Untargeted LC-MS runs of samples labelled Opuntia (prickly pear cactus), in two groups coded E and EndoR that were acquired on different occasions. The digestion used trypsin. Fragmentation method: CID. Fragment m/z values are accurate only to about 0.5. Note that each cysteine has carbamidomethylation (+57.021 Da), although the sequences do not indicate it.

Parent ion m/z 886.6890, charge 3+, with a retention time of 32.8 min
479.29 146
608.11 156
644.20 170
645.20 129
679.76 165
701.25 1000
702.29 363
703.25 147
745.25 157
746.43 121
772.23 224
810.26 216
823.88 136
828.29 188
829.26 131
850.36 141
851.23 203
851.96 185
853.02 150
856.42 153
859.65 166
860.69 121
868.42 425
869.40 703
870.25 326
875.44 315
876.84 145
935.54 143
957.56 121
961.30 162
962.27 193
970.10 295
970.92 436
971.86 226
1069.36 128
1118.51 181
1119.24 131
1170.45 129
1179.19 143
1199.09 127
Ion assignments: 644.20 -> y8, 701.25 -> y9 +G, 772.23 -> y10 +A, 679.76 -> y16(2+), 745.25 -> y17(2+) +M, 1118.51 -> y27(2+), 608.11 -> b6, 851.96 -> b18(2+), 1179.19 -> b27(2+), 1170.45 -> b27-18(2+), 702.29 -> y9 isotope
First choice: MYQGGAGGDM[Oxidation]GGAMDDDGPSAGGASGAGPK
How sure: tentative
Alternatives: M[Oxidation]YQGGAGGDMGGAMDDDGPSAGGASGAGPK [speculative]; MYQGGAGGDMGGAM[Oxidation]DDDGPSAGGASGAGPK [speculative]